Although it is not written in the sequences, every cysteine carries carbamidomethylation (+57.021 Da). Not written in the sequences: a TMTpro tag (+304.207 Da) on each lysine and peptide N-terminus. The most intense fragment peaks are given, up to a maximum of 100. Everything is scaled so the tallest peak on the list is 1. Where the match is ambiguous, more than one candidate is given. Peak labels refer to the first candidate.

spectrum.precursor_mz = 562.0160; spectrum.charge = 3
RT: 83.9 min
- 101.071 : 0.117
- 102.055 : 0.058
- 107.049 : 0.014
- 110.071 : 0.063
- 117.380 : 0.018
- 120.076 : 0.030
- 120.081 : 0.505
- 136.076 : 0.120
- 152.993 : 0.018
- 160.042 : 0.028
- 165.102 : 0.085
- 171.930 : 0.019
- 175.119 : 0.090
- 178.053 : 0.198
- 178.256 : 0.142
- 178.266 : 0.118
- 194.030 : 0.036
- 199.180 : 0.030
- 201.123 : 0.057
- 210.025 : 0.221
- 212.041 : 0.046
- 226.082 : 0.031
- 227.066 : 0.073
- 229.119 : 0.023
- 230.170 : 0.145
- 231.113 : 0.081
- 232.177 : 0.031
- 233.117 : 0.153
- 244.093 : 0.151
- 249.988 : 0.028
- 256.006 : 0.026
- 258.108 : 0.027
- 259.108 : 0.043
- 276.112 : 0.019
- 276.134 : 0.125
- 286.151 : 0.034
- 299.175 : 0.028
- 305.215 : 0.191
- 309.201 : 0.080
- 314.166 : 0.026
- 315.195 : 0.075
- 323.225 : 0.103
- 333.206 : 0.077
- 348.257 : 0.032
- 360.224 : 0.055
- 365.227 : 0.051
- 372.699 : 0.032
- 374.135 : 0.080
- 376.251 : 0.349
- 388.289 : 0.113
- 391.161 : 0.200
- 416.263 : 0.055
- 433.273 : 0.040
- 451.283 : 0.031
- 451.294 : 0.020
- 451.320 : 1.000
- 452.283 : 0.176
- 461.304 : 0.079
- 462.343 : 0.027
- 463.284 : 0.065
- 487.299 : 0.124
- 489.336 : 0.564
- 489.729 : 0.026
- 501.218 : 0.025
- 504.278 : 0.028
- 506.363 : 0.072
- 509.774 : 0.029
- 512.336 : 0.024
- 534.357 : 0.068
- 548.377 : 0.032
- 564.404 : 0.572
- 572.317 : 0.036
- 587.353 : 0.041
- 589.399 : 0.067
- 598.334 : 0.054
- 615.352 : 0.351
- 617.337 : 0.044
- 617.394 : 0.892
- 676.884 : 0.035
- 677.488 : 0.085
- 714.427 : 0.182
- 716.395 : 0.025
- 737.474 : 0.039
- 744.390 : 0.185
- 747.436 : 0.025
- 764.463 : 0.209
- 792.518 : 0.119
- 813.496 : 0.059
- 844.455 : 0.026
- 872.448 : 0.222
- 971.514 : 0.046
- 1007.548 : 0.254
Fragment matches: 451.320 = y1 +K | 564.404 = y2 +I | 677.488 = y3 +L | 792.518 = y4 +D | 376.251 = b1 +A | 489.336 = b2 +L | 617.394 = b3 +Q | 764.463 = b4 +F | 1007.548 = b6 +QD | 747.436 = b4-NH3 | 348.257 = a1 | 589.399 = a3 | 201.123 = int DL-CO | 229.119 = int DL | 244.093 = int QD | 276.134 = int QF | 391.161 = int FQD | 101.071 = imm Q | 120.081 = imm F | 305.215 = intact tag
Likeliest peptide: ALQFQDLIK
Match confidence: 99%
Molecular formula: C66[13C]14H132N14[15N]4O20
Monoisotopic mass: 1683.0216 Da
Precursor error: +2.7 ppm
Backbone bonds with an ion: 8 of 8
Source protein: Immunity-related GTPase family M protein 3 (Igtp, Q9DCE9)
Measured neutral mass: 1683.026 Da
Looks chimeric with: FYEQVVQAIQR [z=3] - 175.119 = y1 | 416.263 = y3 | 487.299 = y4 | 714.427 = y6 | 744.390 = b3 | 813.496 = y7 | 872.448 = b4 | 971.514 = b5

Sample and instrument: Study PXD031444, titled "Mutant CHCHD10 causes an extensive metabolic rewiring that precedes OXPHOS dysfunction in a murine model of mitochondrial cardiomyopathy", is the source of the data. Biological source: Mus musculus. Conditions of this sample: material: heart. Protease: trypsin. Instrument: Orbitrap Fusion Lumos; fragmentation: HCD.